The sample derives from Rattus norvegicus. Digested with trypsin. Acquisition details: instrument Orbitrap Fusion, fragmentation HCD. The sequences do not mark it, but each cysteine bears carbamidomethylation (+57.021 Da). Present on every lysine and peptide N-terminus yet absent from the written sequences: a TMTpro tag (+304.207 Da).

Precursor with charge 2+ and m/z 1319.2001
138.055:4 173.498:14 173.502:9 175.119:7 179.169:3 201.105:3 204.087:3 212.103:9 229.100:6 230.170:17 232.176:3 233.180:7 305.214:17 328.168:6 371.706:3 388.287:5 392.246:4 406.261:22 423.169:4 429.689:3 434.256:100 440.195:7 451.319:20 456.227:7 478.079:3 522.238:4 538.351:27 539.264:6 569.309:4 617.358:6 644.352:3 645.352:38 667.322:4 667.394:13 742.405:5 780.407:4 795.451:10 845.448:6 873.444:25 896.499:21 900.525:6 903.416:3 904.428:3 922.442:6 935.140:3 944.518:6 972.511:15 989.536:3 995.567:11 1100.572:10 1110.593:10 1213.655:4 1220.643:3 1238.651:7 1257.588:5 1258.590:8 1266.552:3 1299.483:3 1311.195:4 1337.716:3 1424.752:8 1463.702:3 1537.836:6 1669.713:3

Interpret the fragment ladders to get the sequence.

The neutral mass of the precursor (m/z 1319.2001, 2+) is 2636.386 Da.

y-ion ladder, read starting at the C-terminus, from H2O plus a proton (19.018):
y1 451.319: +432.301 = K(+304.21)
y2 538.351: +87.032 = S
y3 667.394: +129.043 = E
y4 795.451: +128.057 = Q
y5 896.499: +101.048 = T
y6 995.567: +99.068 = V
y7 1110.593: +115.026 = D
y8 1238.651: +128.058 = Q
y9 1337.716: +99.065 = V
y10 1424.752: +87.036 = S
y11 1537.836: +113.084 = L/I
How far from the last y ion to MH+? 1099.56 = an unassigned stretch

b ladder (N-terminus first), start = proton (1.007):
b1 434.256: +433.249 = E with the terminal +304.21
b3 645.352: +211.096 = possibly N + P (order not shown)
b4 742.405: +97.053 = P
b5 873.444: +131.039 = M
b6 972.511: +99.067 = V
b7 1100.572: +128.061 = Q
b8 1213.655: +113.083 = L/I

Sequence with mass gaps: E(211.096 Da)PMVQLSVQDVTQESK. Read L as L or I.

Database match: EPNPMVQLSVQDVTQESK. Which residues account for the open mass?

The gap of 211.096 is PN, calculated 211.096.
Peptide mass: 2636.398 Da (calculated).

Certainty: near certain
Explained peaks:
  451.32 y1+
  538.35 y2+
  667.39 y3+
  795.45 y4+
  896.50 y5+
  995.57 y6+
  1110.59 y7+
  1238.65 y8+
  1337.72 y9+
  1424.75 y10+
  1537.84 y11+
  434.26 b1+
  645.35 b3+
  742.41 b4+
  873.44 b5+
  972.51 b6+
  1100.57 b7+
  1213.66 b8+
  1220.64 y8-H2O+
  406.26 a1+
  617.36 a3+
  845.45 a5+
  944.52 a6+
  201.11 int PM-CO
  212.10 int PN
  229.10 int PM
  328.17 int PMV
  440.20 int PNPM
  456.23 int PMVQ
  539.26 int PNPMV
  569.31 int PMVQL
  667.32 int PNPMVQ
  305.21 cleaved tag